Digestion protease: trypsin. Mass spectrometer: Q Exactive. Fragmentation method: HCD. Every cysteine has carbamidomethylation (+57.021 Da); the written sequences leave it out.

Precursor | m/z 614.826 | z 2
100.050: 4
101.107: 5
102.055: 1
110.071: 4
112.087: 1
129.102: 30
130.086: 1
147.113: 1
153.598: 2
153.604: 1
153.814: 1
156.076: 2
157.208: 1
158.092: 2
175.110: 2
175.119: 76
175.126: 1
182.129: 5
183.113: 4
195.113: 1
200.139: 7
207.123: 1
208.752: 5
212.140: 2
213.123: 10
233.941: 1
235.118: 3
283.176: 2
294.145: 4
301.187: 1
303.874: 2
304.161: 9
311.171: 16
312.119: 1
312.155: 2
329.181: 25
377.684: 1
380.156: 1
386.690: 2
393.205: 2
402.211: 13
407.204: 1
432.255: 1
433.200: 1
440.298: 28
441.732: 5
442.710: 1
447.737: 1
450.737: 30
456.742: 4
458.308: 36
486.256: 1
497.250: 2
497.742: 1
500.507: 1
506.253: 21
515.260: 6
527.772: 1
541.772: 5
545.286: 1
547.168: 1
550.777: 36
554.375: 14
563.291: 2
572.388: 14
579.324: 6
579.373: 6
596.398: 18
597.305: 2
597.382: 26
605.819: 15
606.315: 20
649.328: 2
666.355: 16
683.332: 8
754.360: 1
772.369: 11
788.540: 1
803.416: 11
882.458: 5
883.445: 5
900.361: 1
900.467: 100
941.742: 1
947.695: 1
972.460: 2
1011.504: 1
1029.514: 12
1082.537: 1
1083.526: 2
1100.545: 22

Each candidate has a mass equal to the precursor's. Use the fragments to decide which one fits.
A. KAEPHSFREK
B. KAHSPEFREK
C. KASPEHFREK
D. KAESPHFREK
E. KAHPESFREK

A

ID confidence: high
Identified fragments:
y1 147.113
y3 432.255
y4 579.324
y5 666.355
y6 803.416
y6++ 402.211
y7 900.467
y7++ 450.737
y8 1029.514
y8++ 515.260
y9 1100.545
y9++ 550.777
b2 200.139
b3 329.181
b5 563.291
b9 1082.537
b9++ 541.772
y1-H2O 129.102
y1-NH3 130.086
y5-NH3 649.328
y6-H2O++ 393.205
y7-H2O 882.458
y7-NH3 883.445
y7-H2O++ 441.732
y8-H2O 1011.504
y8-H2O++ 506.253
y9-NH3 1083.526
b2-H2O 182.129
b2-NH3 183.113
b3-H2O 311.171
b3-NH3 312.155
b5-H2O 545.286
a1 101.107
a3 301.187
prec-H2O++ 605.819
prec-NH3++ 606.315
int PH-CO 207.123
int PH 235.118
int PHSFRE 754.360
immonium E 102.055
immonium H 110.071
immonium R-NH3 112.087